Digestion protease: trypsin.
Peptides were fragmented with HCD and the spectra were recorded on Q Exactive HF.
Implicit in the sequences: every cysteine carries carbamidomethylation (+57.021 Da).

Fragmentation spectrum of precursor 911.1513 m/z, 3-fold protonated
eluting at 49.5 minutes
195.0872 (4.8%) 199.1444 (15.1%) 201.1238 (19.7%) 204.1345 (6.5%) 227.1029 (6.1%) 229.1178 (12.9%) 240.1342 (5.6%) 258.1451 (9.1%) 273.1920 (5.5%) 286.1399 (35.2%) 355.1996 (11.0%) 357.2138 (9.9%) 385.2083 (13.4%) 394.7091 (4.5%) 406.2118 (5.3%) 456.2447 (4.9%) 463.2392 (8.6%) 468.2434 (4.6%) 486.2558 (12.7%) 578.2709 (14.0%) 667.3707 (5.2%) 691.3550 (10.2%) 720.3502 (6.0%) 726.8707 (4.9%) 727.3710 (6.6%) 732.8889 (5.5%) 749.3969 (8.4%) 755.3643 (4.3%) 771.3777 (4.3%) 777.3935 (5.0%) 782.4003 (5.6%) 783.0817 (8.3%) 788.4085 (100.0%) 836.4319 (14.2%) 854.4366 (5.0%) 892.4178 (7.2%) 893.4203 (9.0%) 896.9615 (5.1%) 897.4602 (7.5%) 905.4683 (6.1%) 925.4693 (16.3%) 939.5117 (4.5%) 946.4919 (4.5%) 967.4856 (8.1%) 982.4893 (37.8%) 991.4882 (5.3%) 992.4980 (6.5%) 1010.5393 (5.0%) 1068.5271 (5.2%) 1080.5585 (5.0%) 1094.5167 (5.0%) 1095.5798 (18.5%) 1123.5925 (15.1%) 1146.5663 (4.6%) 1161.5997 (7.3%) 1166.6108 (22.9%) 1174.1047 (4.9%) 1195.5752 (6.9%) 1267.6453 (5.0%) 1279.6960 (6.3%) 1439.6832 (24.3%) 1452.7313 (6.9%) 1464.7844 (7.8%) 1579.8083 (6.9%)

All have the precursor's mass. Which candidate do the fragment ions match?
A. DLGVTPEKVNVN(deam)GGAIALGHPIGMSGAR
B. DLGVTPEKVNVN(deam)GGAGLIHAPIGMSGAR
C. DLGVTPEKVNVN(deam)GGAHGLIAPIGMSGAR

Option: A; peptide: DLGVTPEKVNVN(deam)GGAIALGHPIGMSGAR. For the b and y ions, the match counts are 26 for A, 21 for B and 21 for C.

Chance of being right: 95%
Identified fragments:
| m/z | ion |
|---|---|
| 195.0872 | internal-GH |
| 201.1238 | a2 |
| 227.1029 | internal-PE |
| 229.1178 | b2 |
| 258.1451 | a3 |
| 286.1399 | b3 |
| 355.1996 | internal-PEK |
| 357.2138 | a4 |
| 385.2083 | b4 |
| 394.7091 | y8++ |
| 456.2447 | internal-TPEK |
| 463.2392 | y9++ |
| 468.2434 | b5-H2O |
| 486.2558 | b5 |
| 578.2709 | y6 |
| 691.3550 | y7 |
| 726.8707 | b15++ |
| 727.3710 | b15++ isotope |
| 732.8889 | y16++ |
| 771.3777 | y8-NH3 |
| 788.4085 | y8 |
| 896.9615 | y19++ |
| 897.4602 | y19++ isotope |
| 905.4683 | precursor-NH3+++ |
| 925.4693 | y9 |
| 939.5117 | b9 |
| 946.4919 | y20++ |
| 982.4893 | y10 |
| 1010.5393 | y21++ |
| 1095.5798 | y11 |
| 1123.5925 | y23++ |
| 1166.6108 | y12 |
| 1174.1047 | y24++ |
| 1267.6453 | b12 |
| 1279.6960 | y13 |
| 1452.7313 | b15 |
| 1464.7844 | y16 |
| 1579.8083 | y17 |